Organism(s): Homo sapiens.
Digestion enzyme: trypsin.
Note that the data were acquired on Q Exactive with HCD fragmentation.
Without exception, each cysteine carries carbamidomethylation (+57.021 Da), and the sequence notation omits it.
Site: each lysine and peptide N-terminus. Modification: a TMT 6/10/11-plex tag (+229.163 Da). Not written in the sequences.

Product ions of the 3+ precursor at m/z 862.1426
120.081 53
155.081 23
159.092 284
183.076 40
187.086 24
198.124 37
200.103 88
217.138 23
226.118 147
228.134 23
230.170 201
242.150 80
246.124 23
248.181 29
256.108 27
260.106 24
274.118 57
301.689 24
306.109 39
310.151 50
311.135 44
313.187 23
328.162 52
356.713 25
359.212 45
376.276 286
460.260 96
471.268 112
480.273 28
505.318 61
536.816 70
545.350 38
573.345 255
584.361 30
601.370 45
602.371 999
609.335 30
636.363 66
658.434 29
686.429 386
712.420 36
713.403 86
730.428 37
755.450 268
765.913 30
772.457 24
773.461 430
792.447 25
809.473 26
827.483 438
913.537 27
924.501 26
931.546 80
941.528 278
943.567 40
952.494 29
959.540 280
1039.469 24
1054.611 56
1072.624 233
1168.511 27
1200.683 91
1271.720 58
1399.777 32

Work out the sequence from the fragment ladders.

The 3+ precursor ion, m/z 862.1426, has neutral mass 2583.406 Da.

y fragments, read from the C-terminus, starting with one water and one proton (19.018):
y1 376.276: +357.258 = K(+229.16)
y2 505.318: +129.042 = E
y3 602.371: +97.053 = P
y4 730.428: +128.057 = Q
y5 827.483: +97.055 = P
y6 941.528: +114.045 = N
y7 1054.611: +113.083 = L/I
Last y ion to MH+: 1529.80 = an unread stretch

b ladder from the N-terminus, baseline proton = 1.007:
b1 359.212: +358.205 = E with the terminal +229.16
b2 460.260: +101.048 = T
b3 573.345: +113.085 = L/I
b4 686.429: +113.084 = L/I
b5 773.461: +87.032 = S
b6 959.540: +186.079 = W
b7 1072.624: +113.084 = L/I
b8 1200.683: +128.059 = Q
b9 1271.720: +71.037 = A
b10 1399.777: +128.057 = Q

Given the precursor mass, the b ion at 1399.777 and the y ion at 1054.611 break bonds that are 131.03 apart: M

Calculated mass 2583.414 Da; matched peptide ETLISWLQAQMLNPQPEK. The ladders do not distinguish L from I.

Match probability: 0.99
Assignments: 602.371 is y3; 827.483 is y5; 773.461 is b5; 686.429 is b4; 376.276 is y1; 159.092 is imm. W; 959.540 is b6; 941.528 is y6; 755.450 is b5-H2O; 573.345 is b3; 1072.624 is b7; 230.170 is cleaved tag; 226.118 is PQ internal; 471.268 is y6(2+); 460.260 is b2; 1200.683 is b8; 200.103 is QA internal; 713.403 is y4-NH3; 242.150 is LQ internal; 931.546 is a6; 505.318 is y2; 1271.720 is b9; 274.118 is SW internal; 1054.611 is y7; 328.162 is QAQ internal; 359.212 is b1; 545.350 is a3; 198.124 is PQ-CO internal; 730.428 is y4; 712.420 is y4-H2O; 1399.777 is b10; 584.361 is y3-H2O; 658.434 is a4; 256.108 is SW-H2O internal; 924.501 is y6-NH3; 809.473 is y5-H2O; 356.713 is y4-H2O(2+); 260.106 is QM internal; 301.689 is y3(2+); 246.124 is SW-CO internal; 228.134 is LN internal; 313.187 is LQA internal